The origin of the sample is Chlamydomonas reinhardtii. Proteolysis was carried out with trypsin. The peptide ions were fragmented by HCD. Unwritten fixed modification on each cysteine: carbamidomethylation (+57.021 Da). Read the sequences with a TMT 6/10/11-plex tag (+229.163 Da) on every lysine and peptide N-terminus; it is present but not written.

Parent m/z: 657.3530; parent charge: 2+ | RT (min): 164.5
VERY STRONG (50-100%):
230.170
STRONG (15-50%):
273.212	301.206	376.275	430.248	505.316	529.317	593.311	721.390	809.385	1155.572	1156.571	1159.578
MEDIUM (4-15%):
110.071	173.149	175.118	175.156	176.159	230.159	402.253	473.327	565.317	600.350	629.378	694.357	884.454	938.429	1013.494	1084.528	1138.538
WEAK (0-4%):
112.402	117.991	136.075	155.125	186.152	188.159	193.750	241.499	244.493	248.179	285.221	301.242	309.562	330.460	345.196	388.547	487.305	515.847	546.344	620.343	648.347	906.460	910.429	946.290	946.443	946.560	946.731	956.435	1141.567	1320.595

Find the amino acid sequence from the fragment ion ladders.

The precursor m/z of 657.3530 at charge 2+ translates to a neutral mass of 1312.691 Da.

y series, C-terminal residue first, counted from water plus a proton (19.018):
y1 376.275: +357.257 = K(+229.16)
y2 505.316: +129.041 = E
y3 620.343: +115.027 = D
y4 721.390: +101.047 = T
y5 884.454: +163.064 = Y
y6 1013.494: +129.040 = E
Final y -> MH+: 300.20 = A with the terminal +229.16

b series read N-terminus first; origin at a proton (1.007):
b1 301.206: +300.199 = A with the terminal +229.16
b2 430.248: +129.042 = E
b3 593.311: +163.063 = Y
b4 694.357: +101.046 = T
b5 809.385: +115.028 = D
b6 938.429: +129.044 = E
What is left from the last b ion to MH+ less water: 357.26 = K(+229.16)

The peptide comes out as AEYTDEK, calculated mass 1312.692 Da.

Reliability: high, 99%
Ions assigned:
| m/z | ion |
|---|---|
| 136.075 | Y immonium |
| 230.170 | intact tag |
| 273.212 | a1+ |
| 301.206 | b1+ |
| 376.275 | y1+ |
| 402.253 | a2+ |
| 430.248 | b2+ |
| 487.305 | y2-H2O+ |
| 505.316 | y2+ |
| 565.317 | a3+ |
| 593.311 | b3+ |
| 620.343 | y3+ |
| 648.347 | precursor-H2O++ |
| 694.357 | b4+ |
| 721.390 | y4+ |
| 809.385 | b5+ |
| 884.454 | y5+ |
| 910.429 | a6+ |
| 938.429 | b6+ |
| 1013.494 | y6+ |